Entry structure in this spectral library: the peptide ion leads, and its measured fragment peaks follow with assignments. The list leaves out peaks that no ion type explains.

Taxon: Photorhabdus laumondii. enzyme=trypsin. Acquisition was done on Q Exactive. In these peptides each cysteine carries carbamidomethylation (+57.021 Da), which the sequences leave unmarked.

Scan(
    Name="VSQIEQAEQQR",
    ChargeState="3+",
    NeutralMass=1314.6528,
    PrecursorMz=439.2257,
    data={101.072: (999, "imm Q"), 431.237: (856, "y3+"), 560.279: (763, "y4+"), 631.317: (738, "y5+"), 102.056: (704, "imm E"), 315.166: (425, "b3+"), 175.119: (383, "y1+"), 297.156: (348, "b3-H2O+"), 303.178: (334, "y2+"), 216.098: (315, "internal-SQ"), 428.252: (232, "b4+"), 240.098: (231, "internal-EQ-H2O"), 542.268: (206, "y4-H2O+"), 759.376: (202, "y6+"), 371.190: (200, "y6-H2O++"), 414.210: (166, "y3-NH3+"), 557.292: (155, "b5+"), 742.352: (148, "y6-NH3+"), 286.151: (145, "y2-NH3+"), 888.417: (142, "y7+"), 159.113: (142, "a2+"), 187.108: (127, "b2+"), 329.183: (115, "internal-SQI"), 201.087: (102, "internal-AE"), 543.255: (96, "y4-NH3+"), 400.256: (94, "a4+"), 458.224: (85, "internal-SQIE"), 258.108: (81, "internal-EQ")}
)
Reliability: almost certain, 99%

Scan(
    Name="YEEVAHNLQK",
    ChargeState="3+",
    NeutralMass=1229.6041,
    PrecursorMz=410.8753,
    data={136.076: (999, "imm Y"), 129.103: (322, "y1-H2O+"), 265.118: (177, "a2+"), 110.072: (138, "imm H"), 147.113: (130, "y1+"), 86.097: (122, "imm L/I"), 710.395: (89, "y6+"), 130.087: (85, "y1-NH3+"), 460.751: (84, "y8-H2O++"), 525.273: (82, "y9-H2O++"), 259.093: (74, "internal-EE"), 355.702: (65, "y6++"), 102.055: (63, "imm E"), 639.358: (62, "y5+"), 502.299: (59, "y4+"), 320.182: (54, "y5++"), 293.114: (53, "b2+"), 534.282: (50, "y9++"), 231.097: (39, "internal-EE-CO"), 101.072: (39, "imm Q"), 469.757: (39, "y8++"), 405.237: (37, "y7++"), 258.144: (30, "y2-NH3+"), 241.081: (29, "internal-EE-H2O"), 809.462: (28, "y7+"), 257.161: (24, "y2-H2O+"), 436.230: (22, "internal-AHNL"), 388.257: (22, "y3+")}
)
Reliability: almost certain, 99%

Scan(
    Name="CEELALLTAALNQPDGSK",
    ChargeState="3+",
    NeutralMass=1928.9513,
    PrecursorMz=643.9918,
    data={503.246: (999, "y5+"), 745.348: (711, "y7+"), 456.729: (692, "y9-NH3++"), 716.328: (646, "b6+"), 858.432: (510, "y8+"), 929.469: (484, "y9+"), 603.245: (440, "b5+"), 492.247: (393, "y10-NH3++"), 1000.506: (239, "y10+"), 419.123: (230, "b3+"), 614.279: (220, "y6-NH3+"), 912.447: (210, "b8-H2O+"), 291.166: (208, "y3+"), 1101.552: (197, "y11+"), 197.129: (186, "internal-LT-H2O"), 829.410: (172, "b7+"), 290.081: (148, "b2+"), 532.209: (137, "b4+"), 728.321: (128, "y7-NH3+"), 485.238: (120, "y5-H2O+"), 244.129: (112, "internal-TAA"), 631.308: (101, "y6+"), 173.092: (101, "internal-TA"), 243.109: (95, "internal-NQ"), 157.134: (92, "internal-LA-CO"), 613.293: (89, "y6-H2O+"), 147.113: (80, "y1+"), 688.334: (80, "a6+"), 983.484: (77, "b9-H2O+"), 185.129: (77, "internal-LA"), 262.086: (74, "a2+"), 215.139: (71, "internal-LT")}
)
Reliability: almost certain, 99%

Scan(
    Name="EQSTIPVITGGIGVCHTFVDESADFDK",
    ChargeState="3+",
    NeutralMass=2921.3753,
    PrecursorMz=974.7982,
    data={1182.566: (999, "y22++"), 428.178: (282, "b4-H2O+"), 240.098: (271, "b2-H2O+"), 1027.962: (176, "y19++"), 1084.504: (168, "y20++"), 258.108: (149, "b2+"), 541.262: (148, "b5-H2O+"), 1726.740: (140, "y15+"), 1173.548: (125, "y22-H2O++"), 409.208: (106, "y3+"), 811.347: (105, "y7+"), 952.492: (100, "b9-NH3+"), 327.130: (89, "b3-H2O+"), 310.213: (89, "internal-IPV"), 524.239: (87, "y4+"), 1570.650: (86, "y13+"), 926.371: (84, "y8+"), 977.436: (84, "y18++"), 682.303: (76, "y6+"), 446.188: (76, "b4+"), 1273.562: (69, "y11+"), 1172.510: (60, "y10+"), 1953.875: (55, "y18+"), 1410.615: (55, "y12+"), 559.271: (53, "b5+"), 2054.928: (53, "y19+"), 525.305: (52, "internal-PVITGG"), 531.278: (51, "a5+"), 215.139: (51, "internal-TI")}
)
Reliability: almost certain, 99%

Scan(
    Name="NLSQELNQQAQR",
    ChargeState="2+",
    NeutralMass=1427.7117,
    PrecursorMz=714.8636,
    data={200.140: (999, "a2+"), 1201.594: (601, "y10+"), 228.135: (591, "b2+"), 744.375: (531, "y6+"), 986.502: (464, "y8+"), 857.460: (447, "y7+"), 175.119: (358, "y1+"), 1114.561: (281, "y9+"), 374.215: (244, "y3+"), 216.098: (204, "internal-SQ"), 502.274: (199, "y4+"), 630.332: (188, "y5+"), 303.178: (145, "y2+"), 345.141: (139, "internal-SQE"), 1184.578: (106, "y10-NH3+"), 297.156: (96, "b3-H2O+"), 315.167: (95, "b3+"), 572.268: (86, "b5+"), 211.108: (84, "b2-NH3+"), 1097.533: (78, "y9-NH3+"), 969.481: (70, "y8-NH3+"), 727.349: (64, "y6-NH3+")}
)
Reliability: almost certain, 99%